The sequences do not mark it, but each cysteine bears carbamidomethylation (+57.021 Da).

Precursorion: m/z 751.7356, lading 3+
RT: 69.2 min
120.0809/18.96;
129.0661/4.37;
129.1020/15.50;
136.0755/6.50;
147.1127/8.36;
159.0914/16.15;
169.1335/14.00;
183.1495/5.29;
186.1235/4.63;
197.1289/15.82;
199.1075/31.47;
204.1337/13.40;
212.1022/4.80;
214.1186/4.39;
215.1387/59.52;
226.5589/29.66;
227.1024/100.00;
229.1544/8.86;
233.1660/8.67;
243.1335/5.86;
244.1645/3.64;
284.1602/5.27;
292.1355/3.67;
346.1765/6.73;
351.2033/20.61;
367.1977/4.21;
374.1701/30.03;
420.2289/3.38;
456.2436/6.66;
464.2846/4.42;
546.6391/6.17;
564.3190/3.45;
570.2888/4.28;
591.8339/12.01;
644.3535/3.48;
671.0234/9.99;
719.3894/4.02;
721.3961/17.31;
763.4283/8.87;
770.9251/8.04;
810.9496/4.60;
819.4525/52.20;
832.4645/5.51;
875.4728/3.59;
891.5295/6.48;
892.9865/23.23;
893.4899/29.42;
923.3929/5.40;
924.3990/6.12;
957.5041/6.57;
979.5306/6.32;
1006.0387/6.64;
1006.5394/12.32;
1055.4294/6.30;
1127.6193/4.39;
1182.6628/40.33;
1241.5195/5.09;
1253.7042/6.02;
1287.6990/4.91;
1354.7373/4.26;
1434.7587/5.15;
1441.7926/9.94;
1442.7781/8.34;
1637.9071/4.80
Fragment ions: {"147.1127": "y1", "204.1337": "y2", "351.2033": "y3", "464.2846": "y4", "763.4283": "y7", "891.5295": "y8", "1182.6628": "y11", "591.8339": "y11++", "1253.7042": "y12", "1354.7373": "y13", "1441.7926": "y14", "721.3961": "y14++", "770.9251": "y15++", "1637.9071": "y16", "819.4525": "y16++", "892.9865": "y17++", "957.5041": "y18++", "1006.0387": "y19++", "671.0234": "y19+++", "243.1335": "b2", "129.1020": "y1-H2O", "186.1235": "y2-H2O", "810.9496": "y16-NH3++", "215.1387": "a2", "169.1335": "int(PV-CO)", "197.1289": "int(PV)", "199.1075": "int(PE-CO)", "227.1024": "int(PE)", "284.1602": "int(PVS)", "374.1701": "int(PEF)", "456.2436": "int(PVSTA)", "570.2888": "int(PEFPV)", "120.0809": "immonium F", "893.4899": "y17++ isotope", "1006.5394": "y19++ isotope"}
Interpretation: EIPEFPVSTAPGHKGELIFGK - high
Modifications: none
Formula: C105H161N25O30
Calculated mass: 2252.1841 Da
Mass error: +0.4 ppm
Cleavages seen: 15 of 20
Protein: Purine nucleoside phosphorylase (Ferpe_0172, H9U9Y0)
Species: Fervidobacterium pennivorans
Neutral mass: 2252.185 Da

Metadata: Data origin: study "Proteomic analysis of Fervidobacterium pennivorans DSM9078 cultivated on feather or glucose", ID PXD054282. Derived from Fervidobacterium pennivorans DSM 9078. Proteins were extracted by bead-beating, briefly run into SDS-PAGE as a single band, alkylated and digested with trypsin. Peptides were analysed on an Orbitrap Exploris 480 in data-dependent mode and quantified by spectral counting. Experimental condition: strain: DSM 9078; genome: CP003260. The digestion used trypsin. Note that the instrument was Orbitrap Exploris 480.